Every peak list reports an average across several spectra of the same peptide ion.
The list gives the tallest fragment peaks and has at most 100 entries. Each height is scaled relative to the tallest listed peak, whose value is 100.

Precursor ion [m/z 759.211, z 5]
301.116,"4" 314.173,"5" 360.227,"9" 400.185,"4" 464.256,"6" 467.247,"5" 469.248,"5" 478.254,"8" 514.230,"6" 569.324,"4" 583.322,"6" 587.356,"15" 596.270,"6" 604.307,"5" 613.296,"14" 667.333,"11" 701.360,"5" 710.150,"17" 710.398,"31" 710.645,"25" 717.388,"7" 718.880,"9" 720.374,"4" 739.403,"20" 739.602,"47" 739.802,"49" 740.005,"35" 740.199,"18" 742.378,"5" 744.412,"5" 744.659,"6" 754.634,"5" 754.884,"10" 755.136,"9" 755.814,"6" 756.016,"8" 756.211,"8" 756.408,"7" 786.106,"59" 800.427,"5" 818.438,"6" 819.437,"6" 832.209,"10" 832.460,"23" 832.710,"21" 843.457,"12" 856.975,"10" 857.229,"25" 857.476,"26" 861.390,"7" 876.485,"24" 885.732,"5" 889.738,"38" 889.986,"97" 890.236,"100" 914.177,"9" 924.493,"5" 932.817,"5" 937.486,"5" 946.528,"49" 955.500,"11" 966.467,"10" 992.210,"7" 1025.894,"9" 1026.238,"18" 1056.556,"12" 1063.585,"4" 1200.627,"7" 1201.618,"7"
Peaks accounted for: 467.247 b4, 469.248 b8-H2O++, 478.254 b8++, 583.322 b10++, 604.307 b5, 717.388 b6, 718.880 b13++, 739.403 y34^5, 739.602 y34^5 13C, 739.802 y34^5 13C2, 740.005 y34^5 13C3, 755.814 prec-NH3^5, 756.016 prec-NH3^5 13C, 756.211 prec-NH3^5 13C2, 756.408 prec-NH3^5 13C3, 786.106 y22+++, 800.427 b7-H2O, 818.438 b7, 819.437 b7 13C, 843.457 y24+++, 876.485 y25+++, 914.177 y26+++, 937.486 b8-H2O, 946.528 y27+++, 955.500 b8, 992.210 y28+++, 1025.894 y29+++, 1026.238 y29+++ 13C, 1063.585 y30+++
Candidate: VHMVHITHPLVGDPVYGGRPRPPKGASEAFISTLR
Confidence: 90%
Calculated mass: 3791.0206 Da

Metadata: The sample originates from Escherichia coli. Which fragmentation method? HCD.